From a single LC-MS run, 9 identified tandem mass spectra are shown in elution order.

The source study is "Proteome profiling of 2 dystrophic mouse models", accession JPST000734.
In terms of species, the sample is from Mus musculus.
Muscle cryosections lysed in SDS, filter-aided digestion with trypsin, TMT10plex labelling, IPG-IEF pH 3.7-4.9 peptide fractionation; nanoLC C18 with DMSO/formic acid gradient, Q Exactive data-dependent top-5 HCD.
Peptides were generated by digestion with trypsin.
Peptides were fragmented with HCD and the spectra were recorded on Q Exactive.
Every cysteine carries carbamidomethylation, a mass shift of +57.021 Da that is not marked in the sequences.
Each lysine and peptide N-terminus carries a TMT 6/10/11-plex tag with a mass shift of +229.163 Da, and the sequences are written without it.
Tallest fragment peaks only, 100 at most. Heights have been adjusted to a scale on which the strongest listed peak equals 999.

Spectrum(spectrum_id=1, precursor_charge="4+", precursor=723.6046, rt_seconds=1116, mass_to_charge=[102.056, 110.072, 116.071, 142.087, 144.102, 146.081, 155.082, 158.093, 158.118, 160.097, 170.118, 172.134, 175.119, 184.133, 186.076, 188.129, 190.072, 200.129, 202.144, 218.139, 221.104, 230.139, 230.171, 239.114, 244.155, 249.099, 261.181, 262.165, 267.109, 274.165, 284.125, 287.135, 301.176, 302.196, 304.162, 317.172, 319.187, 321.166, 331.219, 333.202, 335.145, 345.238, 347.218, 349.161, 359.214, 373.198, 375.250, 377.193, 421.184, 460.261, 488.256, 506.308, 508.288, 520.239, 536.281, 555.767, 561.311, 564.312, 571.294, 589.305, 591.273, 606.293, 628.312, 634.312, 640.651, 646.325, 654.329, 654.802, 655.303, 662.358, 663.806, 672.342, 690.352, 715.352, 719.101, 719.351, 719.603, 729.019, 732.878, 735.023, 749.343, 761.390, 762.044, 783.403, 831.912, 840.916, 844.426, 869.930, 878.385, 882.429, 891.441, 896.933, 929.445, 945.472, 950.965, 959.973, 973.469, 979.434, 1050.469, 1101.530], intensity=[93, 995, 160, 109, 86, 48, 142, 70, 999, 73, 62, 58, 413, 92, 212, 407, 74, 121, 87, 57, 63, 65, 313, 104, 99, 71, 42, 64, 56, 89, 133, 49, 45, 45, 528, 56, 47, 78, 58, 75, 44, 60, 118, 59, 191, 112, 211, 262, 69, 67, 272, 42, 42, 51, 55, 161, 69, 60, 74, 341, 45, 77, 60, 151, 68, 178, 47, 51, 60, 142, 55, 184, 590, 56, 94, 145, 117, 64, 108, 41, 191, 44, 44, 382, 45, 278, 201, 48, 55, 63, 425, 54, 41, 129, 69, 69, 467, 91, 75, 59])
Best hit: EETTPGEHTDTGKATEGTASEER (prob. 0.99)
Monoisotopic mass: 2890.3834 Da | Precursor mass error: +2.0 ppm | Precursor neutral mass: 2890.389 Da
Identified fragments: 102.056 (imm E) | 110.072 (imm H) | 155.082 (internal PG) | 158.093 (y1-NH3) | 175.119 (y1) | 221.104 (internal HT-H2O) | 230.171 (intact tag) | 239.114 (internal HT) | 249.099 (internal EH-H2O) | 267.109 (internal EH) | 284.125 (internal PGE) | 287.135 (y2-NH3) | 304.162 (y2) | 331.219 (a1) | 359.214 (b1) | 421.184 (internal PGEH) | 460.261 (a2) | 488.256 (b2) | 520.239 (y4) | 555.767 (b8++) | 561.311 (a3) | 571.294 (b3-H2O) | 589.305 (b3) | 591.273 (y5) | 606.293 (b9++) | 654.802 (b10-H2O++) | 655.303 (b10-H2O++ 13C) | 662.358 (a4) | 663.806 (b10++) | 672.342 (b4-H2O) | 690.352 (b4) | 719.101 (precursor-H2O++++) | 719.351 (precursor-NH3++++) | 719.603 (precursor-NH3++++ 13C) | 732.878 (y12++) | 749.343 (y7) | 783.403 (y13++) | 831.912 (y14-H2O++) | 840.916 (y14++) | 844.426 (b6) | 878.385 (y8) | 882.429 (y15-H2O++) | 891.441 (y15++) | 945.472 (a7) | 950.965 (y16-H2O++) | 959.973 (y16++) | 973.469 (b7) | 979.434 (y9) | 1050.469 (y10) | 1101.530 (y19++)

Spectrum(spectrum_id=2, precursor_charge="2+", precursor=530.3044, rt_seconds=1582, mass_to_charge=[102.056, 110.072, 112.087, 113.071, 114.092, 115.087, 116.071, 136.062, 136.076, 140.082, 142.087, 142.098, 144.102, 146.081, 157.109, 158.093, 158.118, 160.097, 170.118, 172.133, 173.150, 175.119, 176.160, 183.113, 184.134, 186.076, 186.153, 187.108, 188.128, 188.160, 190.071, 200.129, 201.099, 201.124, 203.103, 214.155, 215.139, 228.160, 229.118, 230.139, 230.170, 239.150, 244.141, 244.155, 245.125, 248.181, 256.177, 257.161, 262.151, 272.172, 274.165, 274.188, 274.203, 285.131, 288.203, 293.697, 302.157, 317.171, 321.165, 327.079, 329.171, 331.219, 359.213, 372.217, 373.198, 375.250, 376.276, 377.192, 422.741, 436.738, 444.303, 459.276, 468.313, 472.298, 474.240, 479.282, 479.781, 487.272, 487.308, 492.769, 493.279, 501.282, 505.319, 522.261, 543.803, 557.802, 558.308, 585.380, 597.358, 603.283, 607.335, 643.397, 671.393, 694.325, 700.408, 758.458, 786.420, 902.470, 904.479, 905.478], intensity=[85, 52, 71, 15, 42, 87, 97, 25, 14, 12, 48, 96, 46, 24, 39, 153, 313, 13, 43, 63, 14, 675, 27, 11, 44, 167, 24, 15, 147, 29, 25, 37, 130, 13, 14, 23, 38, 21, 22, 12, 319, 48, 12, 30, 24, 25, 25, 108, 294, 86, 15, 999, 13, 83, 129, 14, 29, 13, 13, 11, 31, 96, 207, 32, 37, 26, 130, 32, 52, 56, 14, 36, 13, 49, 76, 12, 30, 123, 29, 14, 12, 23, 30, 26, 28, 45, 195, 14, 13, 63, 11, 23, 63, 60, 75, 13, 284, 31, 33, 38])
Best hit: EQALDVR (prob. 0.95)
Monoisotopic mass: 1058.5923 Da | Precursor mass error: +1.8 ppm | Precursor neutral mass: 1058.594 Da
Identified fragments: 102.056 (imm E) | 112.087 (imm R-NH3) | 157.109 (y1-H2O) | 158.093 (y1-NH3) | 175.119 (y1) | 201.124 (internal LD-CO) | 229.118 (internal LD) | 230.170 (intact tag) | 256.177 (y2-H2O) | 257.161 (y2-NH3) | 274.188 (y2) | 331.219 (a1) | 359.213 (b1) | 459.276 (a2) | 487.272 (b2) | 558.308 (b3) | 643.397 (a4) | 671.393 (b4) | 786.420 (b5)

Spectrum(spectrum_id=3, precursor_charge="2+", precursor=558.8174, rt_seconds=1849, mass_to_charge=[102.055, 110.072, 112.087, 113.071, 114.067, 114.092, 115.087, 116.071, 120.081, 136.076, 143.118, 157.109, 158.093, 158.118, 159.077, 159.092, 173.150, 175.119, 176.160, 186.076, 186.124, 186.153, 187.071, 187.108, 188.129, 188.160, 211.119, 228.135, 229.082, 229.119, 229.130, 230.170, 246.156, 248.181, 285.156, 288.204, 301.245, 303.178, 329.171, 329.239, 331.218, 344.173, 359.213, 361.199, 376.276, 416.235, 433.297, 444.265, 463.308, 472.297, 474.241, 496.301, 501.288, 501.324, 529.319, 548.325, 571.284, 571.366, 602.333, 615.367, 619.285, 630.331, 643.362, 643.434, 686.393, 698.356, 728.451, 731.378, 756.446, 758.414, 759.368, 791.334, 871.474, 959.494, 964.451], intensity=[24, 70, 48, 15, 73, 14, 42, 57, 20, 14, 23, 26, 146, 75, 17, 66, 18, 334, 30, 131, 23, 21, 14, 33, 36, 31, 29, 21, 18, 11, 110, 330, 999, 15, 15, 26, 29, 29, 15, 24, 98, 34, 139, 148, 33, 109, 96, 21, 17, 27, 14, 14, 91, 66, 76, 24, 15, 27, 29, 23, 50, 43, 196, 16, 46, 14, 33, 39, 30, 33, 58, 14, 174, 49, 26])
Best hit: EGINIDAR (prob. 0.99)
Monoisotopic mass: 1115.6138 Da | Precursor mass error: +5.8 ppm | Precursor neutral mass: 1115.620 Da
Identified fragments: 102.055 (imm E) | 112.087 (imm R-NH3) | 157.109 (y1-H2O) | 158.093 (y1-NH3) | 159.077 (internal DA-CO) | 175.119 (y1) | 187.071 (internal DA) | 228.135 (internal IN) | 229.119 (internal ID) | 229.130 (y2-NH3) | 230.170 (intact tag) | 246.156 (y2) | 285.156 (internal GIN) | 331.218 (a1) | 359.213 (b1) | 416.235 (b2) | 501.324 (a3) | 529.319 (b3) | 571.284 (y5-NH3) | 615.367 (a4) | 643.362 (b4) | 728.451 (a5) | 756.446 (b5) | 758.414 (y7) | 871.474 (b6)

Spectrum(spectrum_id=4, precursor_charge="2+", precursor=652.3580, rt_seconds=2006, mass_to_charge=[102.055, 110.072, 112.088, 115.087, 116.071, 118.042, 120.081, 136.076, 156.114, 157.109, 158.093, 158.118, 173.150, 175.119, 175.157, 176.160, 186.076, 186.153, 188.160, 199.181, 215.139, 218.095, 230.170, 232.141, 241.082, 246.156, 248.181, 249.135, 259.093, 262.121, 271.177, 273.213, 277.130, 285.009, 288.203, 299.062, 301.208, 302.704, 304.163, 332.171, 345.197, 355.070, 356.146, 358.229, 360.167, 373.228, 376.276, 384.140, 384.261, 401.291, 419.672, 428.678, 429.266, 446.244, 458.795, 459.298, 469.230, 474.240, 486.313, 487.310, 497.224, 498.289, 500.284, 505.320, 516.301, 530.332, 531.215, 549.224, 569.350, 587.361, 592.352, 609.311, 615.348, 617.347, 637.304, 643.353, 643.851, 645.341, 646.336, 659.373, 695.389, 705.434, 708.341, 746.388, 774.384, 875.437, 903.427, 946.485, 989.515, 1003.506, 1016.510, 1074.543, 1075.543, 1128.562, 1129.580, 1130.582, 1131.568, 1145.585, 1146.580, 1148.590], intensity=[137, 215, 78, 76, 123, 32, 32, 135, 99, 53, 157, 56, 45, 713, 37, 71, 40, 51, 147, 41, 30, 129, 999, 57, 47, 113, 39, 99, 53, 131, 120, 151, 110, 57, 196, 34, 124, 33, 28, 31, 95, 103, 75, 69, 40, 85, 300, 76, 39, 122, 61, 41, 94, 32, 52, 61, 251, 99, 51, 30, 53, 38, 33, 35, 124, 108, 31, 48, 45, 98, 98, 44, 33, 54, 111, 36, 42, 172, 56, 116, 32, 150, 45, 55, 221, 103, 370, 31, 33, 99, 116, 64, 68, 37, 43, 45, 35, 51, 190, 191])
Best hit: AGASEEELLR (prob. 0.99)
Monoisotopic mass: 1302.6982 Da | Precursor mass error: +2.5 ppm | Precursor neutral mass: 1302.701 Da
Identified fragments: 102.055 (imm E) | 112.088 (imm R-NH3) | 157.109 (y1-H2O) | 158.093 (y1-NH3) | 175.119 (y1) | 230.170 (intact tag) | 271.177 (y2-NH3) | 273.213 (a1) | 288.203 (y2) | 301.208 (b1) | 358.229 (b2) | 384.261 (y3-NH3) | 401.291 (y3) | 429.266 (b3) | 498.289 (b4-H2O) | 516.301 (b4) | 530.332 (y4) | 617.347 (a5) | 643.353 (precursor-H2O++) | 643.851 (precursor-H2O++ 13C) | 645.341 (b5) | 659.373 (y5) | 746.388 (a6) | 774.384 (b6) | 875.437 (a7) | 903.427 (b7) | 946.485 (y8) | 1003.506 (y9) | 1016.510 (b8)

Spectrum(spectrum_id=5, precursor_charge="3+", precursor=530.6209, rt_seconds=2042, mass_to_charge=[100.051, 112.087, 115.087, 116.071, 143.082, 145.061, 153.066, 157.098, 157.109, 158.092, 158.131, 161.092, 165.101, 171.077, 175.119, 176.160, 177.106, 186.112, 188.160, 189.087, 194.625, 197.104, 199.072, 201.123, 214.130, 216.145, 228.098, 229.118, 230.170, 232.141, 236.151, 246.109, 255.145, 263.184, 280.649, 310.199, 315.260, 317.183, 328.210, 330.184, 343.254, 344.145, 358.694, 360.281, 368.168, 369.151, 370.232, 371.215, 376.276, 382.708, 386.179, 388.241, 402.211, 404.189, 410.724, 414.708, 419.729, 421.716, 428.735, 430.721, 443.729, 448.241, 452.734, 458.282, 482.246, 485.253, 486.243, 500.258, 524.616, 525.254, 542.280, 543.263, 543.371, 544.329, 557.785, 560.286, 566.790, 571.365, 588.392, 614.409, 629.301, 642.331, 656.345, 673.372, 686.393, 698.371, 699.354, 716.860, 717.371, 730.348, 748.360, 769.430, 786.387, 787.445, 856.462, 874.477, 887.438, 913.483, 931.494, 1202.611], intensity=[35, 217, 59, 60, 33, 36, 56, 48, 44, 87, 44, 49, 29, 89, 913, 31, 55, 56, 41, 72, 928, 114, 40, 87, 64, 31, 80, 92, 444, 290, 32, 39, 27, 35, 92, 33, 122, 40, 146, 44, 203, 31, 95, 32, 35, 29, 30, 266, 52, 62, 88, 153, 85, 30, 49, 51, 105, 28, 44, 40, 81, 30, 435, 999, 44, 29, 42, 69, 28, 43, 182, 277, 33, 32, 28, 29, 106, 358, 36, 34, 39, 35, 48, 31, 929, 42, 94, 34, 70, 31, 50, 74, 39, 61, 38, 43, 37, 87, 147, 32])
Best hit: LDLDTSGVGDGRR (prob. 0.99)
Monoisotopic mass: 1588.8372 Da | Precursor mass error: +2.3 ppm | Precursor neutral mass: 1588.841 Da
Identified fragments: 112.087 (imm R-NH3) | 145.061 (internal SG) | 157.098 (internal GV) | 157.109 (y1-H2O) | 158.092 (y1-NH3) | 161.092 (internal TS-CO) | 171.077 (internal TS-H2O) | 175.119 (y1) | 186.112 (y3-NH3++) | 189.087 (internal TS) | 194.625 (y3++) | 201.123 (internal DL-CO) | 214.130 (internal GR) | 228.098 (internal TSG-H2O) | 229.118 (internal DL) | 230.170 (intact tag) | 246.109 (internal TSG) | 280.649 (y5++) | 315.260 (a1) | 330.184 (y6++) | 343.254 (b1) | 344.145 (internal DLD) | 358.694 (y7++) | 370.232 (y3-H2O) | 371.215 (y3-NH3) | 386.179 (internal GDGR) | 388.241 (y3) | 402.211 (y8++) | 443.729 (y9-H2O++) | 452.734 (y9++) | 458.282 (b2) | 485.253 (y4-H2O) | 486.243 (y4-NH3) | 524.616 (precursor-H2O+++) | 542.280 (y5-H2O) | 543.263 (y5-NH3) | 543.371 (a3) | 557.785 (y11-H2O++) | 560.286 (y5) | 566.790 (y11++) | 571.365 (b3) | 642.331 (y6-NH3) | 686.393 (b4) | 698.371 (y7-H2O) | 699.354 (y7-NH3) | 769.430 (b5-H2O) | 786.387 (y8-NH3) | 787.445 (b5) | 856.462 (b6-H2O) | 874.477 (b6) | 887.438 (y9-NH3) | 913.483 (b7-H2O) | 931.494 (b7) | 1202.611 (b10)

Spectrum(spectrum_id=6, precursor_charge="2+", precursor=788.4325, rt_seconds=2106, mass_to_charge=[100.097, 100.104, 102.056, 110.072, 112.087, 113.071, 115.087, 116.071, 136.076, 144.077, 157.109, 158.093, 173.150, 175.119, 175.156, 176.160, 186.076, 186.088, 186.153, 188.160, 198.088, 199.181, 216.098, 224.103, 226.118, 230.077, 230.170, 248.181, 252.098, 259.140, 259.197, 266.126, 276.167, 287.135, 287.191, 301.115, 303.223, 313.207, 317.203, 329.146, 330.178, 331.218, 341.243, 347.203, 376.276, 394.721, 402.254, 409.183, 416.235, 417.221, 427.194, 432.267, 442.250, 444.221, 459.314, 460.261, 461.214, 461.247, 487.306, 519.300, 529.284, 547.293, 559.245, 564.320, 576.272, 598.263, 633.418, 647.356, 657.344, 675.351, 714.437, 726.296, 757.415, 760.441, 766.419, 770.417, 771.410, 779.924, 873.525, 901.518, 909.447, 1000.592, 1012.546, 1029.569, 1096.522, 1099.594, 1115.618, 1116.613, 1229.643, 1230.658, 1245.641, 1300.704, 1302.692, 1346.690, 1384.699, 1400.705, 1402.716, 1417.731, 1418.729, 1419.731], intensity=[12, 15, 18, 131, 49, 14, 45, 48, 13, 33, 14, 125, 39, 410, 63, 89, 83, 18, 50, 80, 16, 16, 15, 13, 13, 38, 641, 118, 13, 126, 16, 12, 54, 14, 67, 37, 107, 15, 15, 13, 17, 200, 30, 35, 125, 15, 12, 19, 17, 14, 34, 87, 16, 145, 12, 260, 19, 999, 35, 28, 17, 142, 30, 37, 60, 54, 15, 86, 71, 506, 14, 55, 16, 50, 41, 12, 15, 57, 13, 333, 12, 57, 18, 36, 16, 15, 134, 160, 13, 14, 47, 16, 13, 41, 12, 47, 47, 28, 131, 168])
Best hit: TESQLIVDNATR (prob. 0.99)
Monoisotopic mass: 1574.8467 Da | Precursor mass error: +2.4 ppm | Precursor neutral mass: 1574.850 Da
Identified fragments: 102.056 (imm E) | 112.087 (imm R-NH3) | 157.109 (y1-H2O) | 158.093 (y1-NH3) | 175.119 (y1) | 186.088 (internal NA) | 198.088 (internal SQ-H2O) | 216.098 (internal SQ) | 230.077 (internal DN) | 230.170 (intact tag) | 259.140 (y2-NH3) | 276.167 (y2) | 287.135 (internal NAT) | 301.115 (internal DNA) | 303.223 (a1) | 329.146 (internal VDN) | 330.178 (y3-NH3) | 331.218 (b1) | 347.203 (y3) | 394.721 (y7++) | 432.267 (a2) | 442.250 (b2-H2O) | 444.221 (y4-NH3) | 460.261 (b2) | 461.247 (y4) | 519.300 (a3) | 529.284 (b3-H2O) | 547.293 (b3) | 559.245 (y5-NH3) | 576.272 (y5) | 647.356 (a4) | 657.344 (b4-H2O) | 675.351 (b4) | 770.417 (b5-H2O) | 771.410 (b5-NH3) | 779.924 (precursor-NH3++) | 873.525 (a6) | 901.518 (b6) | 1000.592 (b7) | 1012.546 (y9-NH3) | 1029.569 (y9) | 1115.618 (b8) | 1116.613 (y10) | 1229.643 (b9) | 1245.641 (y11) | 1300.704 (b10)

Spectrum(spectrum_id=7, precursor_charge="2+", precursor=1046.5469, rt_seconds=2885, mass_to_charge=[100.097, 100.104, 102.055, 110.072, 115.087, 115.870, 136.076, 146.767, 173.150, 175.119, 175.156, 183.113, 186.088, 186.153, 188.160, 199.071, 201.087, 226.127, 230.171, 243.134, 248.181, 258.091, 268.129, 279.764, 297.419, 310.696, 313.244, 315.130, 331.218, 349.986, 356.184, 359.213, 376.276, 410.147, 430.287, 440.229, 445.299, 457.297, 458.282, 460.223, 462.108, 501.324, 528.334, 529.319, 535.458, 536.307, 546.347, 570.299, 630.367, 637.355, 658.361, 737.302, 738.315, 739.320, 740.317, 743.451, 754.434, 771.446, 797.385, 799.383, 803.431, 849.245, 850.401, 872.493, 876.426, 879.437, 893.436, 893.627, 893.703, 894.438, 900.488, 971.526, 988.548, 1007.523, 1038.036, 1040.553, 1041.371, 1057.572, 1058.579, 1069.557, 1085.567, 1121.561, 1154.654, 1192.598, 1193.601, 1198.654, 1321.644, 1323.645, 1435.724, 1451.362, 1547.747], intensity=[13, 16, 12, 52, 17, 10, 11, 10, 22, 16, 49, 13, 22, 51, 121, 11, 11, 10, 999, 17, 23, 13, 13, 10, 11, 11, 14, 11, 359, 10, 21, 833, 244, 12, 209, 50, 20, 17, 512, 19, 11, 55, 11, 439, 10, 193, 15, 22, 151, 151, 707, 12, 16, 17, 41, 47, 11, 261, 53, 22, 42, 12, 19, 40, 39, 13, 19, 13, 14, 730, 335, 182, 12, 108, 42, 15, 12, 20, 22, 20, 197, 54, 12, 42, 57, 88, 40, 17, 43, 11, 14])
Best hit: EVAELEANLPCTCK (prob. 0.99)
Monoisotopic mass: 2091.0746 Da | Precursor mass error: +2.2 ppm | Precursor neutral mass: 2091.079 Da
Identified fragments: 102.055 (imm E) | 186.088 (internal AN) | 201.087 (internal AE) | 230.171 (intact tag) | 243.134 (internal EL) | 258.091 (internal PC) | 315.130 (internal EAN) | 331.218 (a1) | 359.213 (b1) | 376.276 (y1) | 430.287 (a2) | 458.282 (b2) | 501.324 (a3) | 529.319 (b3) | 536.307 (y2) | 630.367 (a4) | 637.355 (y3) | 658.361 (b4) | 743.451 (a5) | 771.446 (b5) | 797.385 (y4) | 872.493 (a6) | 876.426 (y5-H2O) | 894.438 (y5) | 900.488 (b6) | 971.526 (b7) | 1007.523 (y6) | 1038.036 (precursor-NH3++) | 1057.572 (a8) | 1058.579 (a8 13C) | 1085.567 (b8) | 1121.561 (y7) | 1192.598 (y8) | 1193.601 (y8 13C) | 1198.654 (b9) | 1321.644 (y9)

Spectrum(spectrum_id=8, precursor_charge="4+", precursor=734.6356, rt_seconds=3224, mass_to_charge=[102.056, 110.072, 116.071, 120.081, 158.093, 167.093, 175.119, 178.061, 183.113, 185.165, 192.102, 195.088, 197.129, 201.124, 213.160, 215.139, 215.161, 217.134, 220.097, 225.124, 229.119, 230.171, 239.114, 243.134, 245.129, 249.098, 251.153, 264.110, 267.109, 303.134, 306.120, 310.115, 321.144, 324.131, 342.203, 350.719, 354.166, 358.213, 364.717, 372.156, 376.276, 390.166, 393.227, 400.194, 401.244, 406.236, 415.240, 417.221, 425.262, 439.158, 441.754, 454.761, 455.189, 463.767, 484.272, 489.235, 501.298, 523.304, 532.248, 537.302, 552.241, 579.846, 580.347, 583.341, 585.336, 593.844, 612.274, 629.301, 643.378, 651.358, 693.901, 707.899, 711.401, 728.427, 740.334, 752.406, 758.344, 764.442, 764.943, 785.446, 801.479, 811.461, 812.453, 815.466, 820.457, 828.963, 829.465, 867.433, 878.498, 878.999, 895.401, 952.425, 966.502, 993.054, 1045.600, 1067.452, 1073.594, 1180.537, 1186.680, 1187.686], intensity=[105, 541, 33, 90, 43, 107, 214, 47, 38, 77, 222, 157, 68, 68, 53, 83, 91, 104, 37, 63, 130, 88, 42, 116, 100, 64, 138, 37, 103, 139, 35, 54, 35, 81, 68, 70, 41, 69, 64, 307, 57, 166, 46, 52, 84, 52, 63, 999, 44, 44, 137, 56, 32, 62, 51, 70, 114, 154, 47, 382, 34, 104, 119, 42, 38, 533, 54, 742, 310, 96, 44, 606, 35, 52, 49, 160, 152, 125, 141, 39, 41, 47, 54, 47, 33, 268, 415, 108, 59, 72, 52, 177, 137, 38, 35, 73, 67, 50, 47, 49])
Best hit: RDVQTPFLVELEVLDGHEPDGGQR (prob. 0.99)
Monoisotopic mass: 2934.5038 Da | Precursor mass error: +3.2 ppm | Precursor neutral mass: 2934.513 Da
Identified fragments: 102.056 (imm E) | 110.072 (imm H) | 120.081 (imm F) | 158.093 (y1-NH3) | 167.093 (internal GH-CO) | 175.119 (y1) | 185.165 (internal LV-CO) | 195.088 (internal GH) | 201.124 (internal VE-CO) | 213.160 (internal LV) | 215.139 (internal EL-CO) | 217.134 (internal PF-CO) | 225.124 (internal EL-H2O) | 229.119 (internal VE) | 230.171 (intact tag) | 239.114 (internal HE-CO) | 243.134 (internal EL) | 245.129 (internal PF) | 249.098 (internal HE-H2O) | 251.153 (b2++) | 267.109 (internal HE) | 306.120 (internal GHE-H2O) | 310.115 (internal DGH) | 324.131 (internal GHE) | 342.203 (internal LVE) | 358.213 (internal PFL) | 364.717 (b4++) | 400.194 (y4-NH3) | 406.236 (b5-H2O++) | 415.240 (b5++) | 417.221 (y4) | 439.158 (internal DGHE) | 454.761 (b6-H2O++) | 455.189 (internal PDGGQ) | 463.767 (b6++) | 484.272 (b2-NH3) | 501.298 (b2) | 532.248 (y5) | 537.302 (b7++) | 583.341 (b3-NH3) | 585.336 (b8-NH3++) | 593.844 (b8++) | 612.274 (y6-NH3) | 629.301 (y6) | 643.378 (b9++) | 707.899 (b10++) | 711.401 (b4-NH3) | 728.427 (b4) | 740.334 (y7-H2O) | 758.344 (y7) | 764.442 (b11++) | 764.943 (b11++ 13C) | 811.461 (b5-H2O) | 812.453 (b5-NH3) | 820.457 (b12-NH3++) | 828.963 (b12++) | 829.465 (b12++ 13C) | 878.498 (b13++) | 878.999 (b13++ 13C) | 895.401 (y8) | 952.425 (y9) | 1045.600 (a7) | 1067.452 (y10) | 1073.594 (b7) | 1180.537 (y11) | 1186.680 (b8) | 1187.686 (b8 13C)

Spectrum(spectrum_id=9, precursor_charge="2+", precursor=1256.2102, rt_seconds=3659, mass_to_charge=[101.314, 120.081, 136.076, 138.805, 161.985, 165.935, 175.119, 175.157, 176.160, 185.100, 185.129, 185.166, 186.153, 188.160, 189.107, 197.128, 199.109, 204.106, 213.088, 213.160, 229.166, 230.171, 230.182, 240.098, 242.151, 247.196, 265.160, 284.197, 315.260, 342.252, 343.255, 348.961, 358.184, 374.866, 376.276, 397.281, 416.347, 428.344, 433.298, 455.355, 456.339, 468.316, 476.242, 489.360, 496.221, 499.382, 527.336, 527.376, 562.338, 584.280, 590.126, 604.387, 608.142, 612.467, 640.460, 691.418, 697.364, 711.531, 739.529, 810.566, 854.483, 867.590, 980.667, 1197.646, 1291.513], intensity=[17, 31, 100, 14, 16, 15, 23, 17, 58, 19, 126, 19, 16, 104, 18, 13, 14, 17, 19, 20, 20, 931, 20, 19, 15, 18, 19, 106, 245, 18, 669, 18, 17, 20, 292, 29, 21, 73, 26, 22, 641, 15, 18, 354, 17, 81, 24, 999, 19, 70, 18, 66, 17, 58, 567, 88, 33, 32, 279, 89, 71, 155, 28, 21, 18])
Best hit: LLAIVAGLYEQEQYSDLK (prob. 0.99)
Monoisotopic mass: 2510.4038 Da | Precursor mass error: +0.8 ppm | Precursor neutral mass: 2510.406 Da
Identified fragments: 136.076 (imm Y) | 185.129 (internal LA) | 185.166 (internal IV-CO) | 213.160 (internal IV) | 230.171 (intact tag) | 242.151 (internal AGL) | 284.197 (internal AIV) | 315.260 (a1) | 343.255 (b1) | 376.276 (y1) | 397.281 (internal LAIV) | 428.344 (a2) | 456.339 (b2) | 489.360 (y2) | 499.382 (a3) | 527.376 (b3) | 604.387 (y3) | 612.467 (a4) | 640.460 (b4) | 691.418 (y4) | 711.531 (a5) | 739.529 (b5) | 810.566 (b6) | 854.483 (y5) | 867.590 (b7) | 980.667 (b8)